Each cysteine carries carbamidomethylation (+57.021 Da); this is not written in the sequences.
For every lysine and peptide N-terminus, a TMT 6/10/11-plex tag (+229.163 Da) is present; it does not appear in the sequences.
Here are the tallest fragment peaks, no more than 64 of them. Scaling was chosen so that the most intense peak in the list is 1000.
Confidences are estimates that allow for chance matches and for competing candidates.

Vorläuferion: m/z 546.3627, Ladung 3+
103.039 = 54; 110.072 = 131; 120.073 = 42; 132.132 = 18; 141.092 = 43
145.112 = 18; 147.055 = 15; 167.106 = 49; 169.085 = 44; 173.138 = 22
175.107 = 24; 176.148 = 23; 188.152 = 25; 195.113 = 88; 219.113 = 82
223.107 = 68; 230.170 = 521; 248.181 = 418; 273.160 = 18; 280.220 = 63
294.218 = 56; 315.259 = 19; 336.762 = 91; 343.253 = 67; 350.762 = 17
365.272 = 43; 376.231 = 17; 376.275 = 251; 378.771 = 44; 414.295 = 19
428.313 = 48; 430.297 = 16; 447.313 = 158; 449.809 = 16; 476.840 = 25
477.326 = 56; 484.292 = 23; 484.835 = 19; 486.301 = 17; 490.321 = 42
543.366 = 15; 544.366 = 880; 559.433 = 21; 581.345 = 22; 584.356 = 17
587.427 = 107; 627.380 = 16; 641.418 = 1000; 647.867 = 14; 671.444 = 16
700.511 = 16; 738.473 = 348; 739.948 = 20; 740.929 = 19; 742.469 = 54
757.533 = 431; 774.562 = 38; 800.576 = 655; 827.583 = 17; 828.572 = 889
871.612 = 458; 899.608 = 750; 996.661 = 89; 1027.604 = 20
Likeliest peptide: KLGAAPPPAK
Assignment confidence: high, 99%
Calculated mass: 1636.0644 Da; Explained intensity: 78%; Backbone bonds with an ion: 9 of 9; Organism: Homo sapiens; Measured neutral mass: 1636.066 Da; Residues whose order the peaks leave open: none
Peak identities: 195.113 internal-PP, 230.170 tag ion, 294.218 b1 2+, 350.762 b2 2+, 376.275 y1, 447.313 y2, 490.321 b6-NH3 2+, 544.366 y3, 559.433 a1, 587.427 b1, 641.418 y4, 700.511 b2, 738.473 y5, 757.533 b3, 800.576 a4, 828.572 b4, 871.612 a5, 899.608 b5, 996.661 b6

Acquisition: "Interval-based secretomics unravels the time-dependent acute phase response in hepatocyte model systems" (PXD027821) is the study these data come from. Sample species: Homo sapiens. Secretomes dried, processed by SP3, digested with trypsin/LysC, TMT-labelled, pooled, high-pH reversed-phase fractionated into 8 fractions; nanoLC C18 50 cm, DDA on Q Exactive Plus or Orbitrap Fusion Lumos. Recorded for this sample: material: secretome (cell culture supernatant). Proteins were proteolysed with trypsin.